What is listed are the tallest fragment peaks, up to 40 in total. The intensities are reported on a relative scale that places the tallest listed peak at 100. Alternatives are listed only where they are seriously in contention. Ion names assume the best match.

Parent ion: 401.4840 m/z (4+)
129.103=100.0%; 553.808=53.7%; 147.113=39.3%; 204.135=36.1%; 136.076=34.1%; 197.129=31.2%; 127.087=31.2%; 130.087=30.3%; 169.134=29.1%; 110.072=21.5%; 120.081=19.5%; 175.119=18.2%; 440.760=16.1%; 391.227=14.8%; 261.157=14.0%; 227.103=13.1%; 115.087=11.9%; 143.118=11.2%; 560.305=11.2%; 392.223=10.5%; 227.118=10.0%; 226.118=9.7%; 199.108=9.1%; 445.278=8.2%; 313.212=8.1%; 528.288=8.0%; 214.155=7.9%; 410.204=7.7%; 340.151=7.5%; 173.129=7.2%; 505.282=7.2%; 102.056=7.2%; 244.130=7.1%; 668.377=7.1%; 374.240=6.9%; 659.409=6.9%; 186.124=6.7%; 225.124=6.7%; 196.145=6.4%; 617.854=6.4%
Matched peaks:
175.119	y(1)
528.288	y(5)
391.227	y(7) 2+
440.760	y(8) 2+
505.282	y(9) 2+
553.808	y(10) 2+
617.854	y(11) 2+
668.377	y(12) 2+
197.129	b(2)
169.134	a(2)
102.056	E immonium
Peptide: PVATKPEVPRPQGAR - almost certain, 99%
Cleavages seen: 9 of 14
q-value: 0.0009
Precursor neutral mass: 1601.907 Da
Stretches of unproven order: P1-V2, P9-R10, P11-A14

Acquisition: The sample originates from Equus caballus. The sample: material: synovial fluid; extract: ProteoMiner depleted. The digestion used trypsin. Spectra from Q Exactive.